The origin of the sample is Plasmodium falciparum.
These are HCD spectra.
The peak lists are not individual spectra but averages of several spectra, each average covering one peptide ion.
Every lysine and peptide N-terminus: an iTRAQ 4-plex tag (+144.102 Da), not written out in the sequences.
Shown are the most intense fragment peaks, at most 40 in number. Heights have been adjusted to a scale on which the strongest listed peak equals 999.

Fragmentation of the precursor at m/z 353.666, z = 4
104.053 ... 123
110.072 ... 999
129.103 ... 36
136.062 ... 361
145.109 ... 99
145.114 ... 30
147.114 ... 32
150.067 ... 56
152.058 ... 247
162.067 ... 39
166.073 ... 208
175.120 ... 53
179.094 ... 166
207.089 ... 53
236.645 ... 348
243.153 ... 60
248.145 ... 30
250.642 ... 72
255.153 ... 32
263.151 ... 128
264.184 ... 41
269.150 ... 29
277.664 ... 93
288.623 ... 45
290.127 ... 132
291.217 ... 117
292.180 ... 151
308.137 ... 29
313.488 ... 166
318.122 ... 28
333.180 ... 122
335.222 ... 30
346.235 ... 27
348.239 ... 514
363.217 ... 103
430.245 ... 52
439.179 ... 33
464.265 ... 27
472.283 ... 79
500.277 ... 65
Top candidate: FAHMES[+79.9663]HGK
Certainty: almost certain
Elemental formula: C53[13C]6H91N16[15N]2O18PS
Share of listed intensity explained: 50%
Bonds covered: 6 of 8
Order not fixed by the main ion series: M4-S6
Assigned peaks:
104.053 ... 123 [immonium M]
110.072 ... 999 [immonium H]
129.103 ... 36 [none]
136.062 ... 361 [none]
145.109 ... 99 [cleaved tag]
145.114 ... 30 [none]
147.114 ... 32 [none]
150.067 ... 56 [none]
152.058 ... 247 [none]
162.067 ... 39 [none]
166.073 ... 208 [none]
175.120 ... 53 [none]
179.094 ... 166 [none]
207.089 ... 53 [none]
236.645 ... 348 [none]
243.153 ... 60 [y3++]
248.145 ... 30 [none]
250.642 ... 72 [b3++]
255.153 ... 32 [none]
263.151 ... 128 [none]
264.184 ... 41 [a1]
269.150 ... 29 [none]
277.664 ... 93 [y4-H3PO4++]
288.623 ... 45 [none]
290.127 ... 132 [none]
291.217 ... 117 [y1]
292.180 ... 151 [b1]
308.137 ... 29 [none]
313.488 ... 166 [none]
318.122 ... 28 [none]
333.180 ... 122 [none]
335.222 ... 30 [a2]
346.235 ... 27 [none]
348.239 ... 514 [y2]
363.217 ... 103 [b2]
430.245 ... 52 [none]
439.179 ... 33 [none]
464.265 ... 27 [none]
472.283 ... 79 [a3]
500.277 ... 65 [b3]